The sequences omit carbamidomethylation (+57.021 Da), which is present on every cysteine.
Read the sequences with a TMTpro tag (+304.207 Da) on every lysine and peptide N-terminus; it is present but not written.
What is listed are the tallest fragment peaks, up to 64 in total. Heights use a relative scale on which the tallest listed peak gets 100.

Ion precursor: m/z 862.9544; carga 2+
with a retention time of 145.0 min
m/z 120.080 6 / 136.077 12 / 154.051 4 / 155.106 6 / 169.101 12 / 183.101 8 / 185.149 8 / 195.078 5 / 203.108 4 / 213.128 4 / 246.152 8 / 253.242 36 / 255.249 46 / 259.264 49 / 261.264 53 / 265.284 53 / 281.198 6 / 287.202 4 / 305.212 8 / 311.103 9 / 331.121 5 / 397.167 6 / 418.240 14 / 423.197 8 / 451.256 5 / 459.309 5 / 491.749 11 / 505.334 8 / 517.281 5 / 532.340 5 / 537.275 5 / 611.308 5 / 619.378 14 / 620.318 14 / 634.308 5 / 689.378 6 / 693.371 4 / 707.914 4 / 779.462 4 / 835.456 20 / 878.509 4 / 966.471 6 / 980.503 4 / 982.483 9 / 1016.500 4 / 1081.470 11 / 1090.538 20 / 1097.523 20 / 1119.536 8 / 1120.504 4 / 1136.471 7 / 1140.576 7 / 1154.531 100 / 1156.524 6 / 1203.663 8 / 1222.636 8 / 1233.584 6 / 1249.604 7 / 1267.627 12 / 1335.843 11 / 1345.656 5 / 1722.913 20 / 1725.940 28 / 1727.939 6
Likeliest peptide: SLNSEM(ox)DGILVNL - very strong, 99%
Modified residues: oxidation on M6 | Elemental formula: C67[13C]7H126N16[15N]2O26S | Calculated mass: 1723.8987 Da | Matched intensity: 26% | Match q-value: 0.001 | Protein match: Trifunctional enzyme subunit alpha, mitochondrial (Hadha, G3GXQ3) | Order not fixed by the main ion series: S1-L2, S4-E5, L10-L13
Peak annotations:
m/z 120.080 6 = ? / 136.077 12 = ? / 154.051 4 = ? / 155.106 6 = ? / 169.101 12 = ? / 183.101 8 = ? / 185.149 8 = ? / 195.078 5 = ? / 203.108 4 = ? / 213.128 4 = ? / 246.152 8 = ? / 253.242 36 = ? / 255.249 46 = ? / 259.264 49 = ? / 261.264 53 = ? / 265.284 53 = ? / 281.198 6 = ? / 287.202 4 = ? / 305.212 8 = ? / 311.103 9 = ? / 331.121 5 = ? / 397.167 6 = ? / 418.240 14 = ? / 423.197 8 = ? / 451.256 5 = ? / 459.309 5 = ? / 491.749 11 = ? / 505.334 8 = b2 / 517.281 5 = ? / 532.340 5 = ? / 537.275 5 = ? / 611.308 5 = ? / 619.378 14 = b3 / 620.318 14 = ? / 634.308 5 = ? / 689.378 6 = b4-NH3 / 693.371 4 = ? / 707.914 4 = ? / 779.462 4 = ? / 835.456 20 = b5 / 878.509 4 = ? / 966.471 6 = ? / 980.503 4 = ? / 982.483 9 = b6 / 1016.500 4 = ? / 1081.470 11 = ? / 1090.538 20 = b8-CH4SO / 1097.523 20 = b7 / 1119.536 8 = ? / 1120.504 4 = ? / 1136.471 7 = ? / 1140.576 7 = ? / 1154.531 100 = b8 / 1156.524 6 = ? / 1203.663 8 = ? / 1222.636 8 = ? / 1233.584 6 = ? / 1249.604 7 = b9-H2O / 1267.627 12 = b9 / 1335.843 11 = ? / 1345.656 5 = ? / 1722.913 20 = ? / 1725.940 28 = ? / 1727.939 6 = ?

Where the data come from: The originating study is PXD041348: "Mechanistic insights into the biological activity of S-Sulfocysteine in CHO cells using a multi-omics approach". Species of origin: Cricetulus griseus. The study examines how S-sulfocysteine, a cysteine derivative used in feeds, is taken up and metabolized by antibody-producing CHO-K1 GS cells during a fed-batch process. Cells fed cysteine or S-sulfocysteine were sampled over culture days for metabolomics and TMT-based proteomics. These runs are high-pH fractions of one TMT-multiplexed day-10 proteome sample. Recorded for this sample: run type: fraction series; strain: CHO-K1 GS; material: cells; extract: tryptic peptides, high pH reversed-phase fraction; fraction: fraction 2. Protease used: trypsin. Instrument | timsTOF Pro.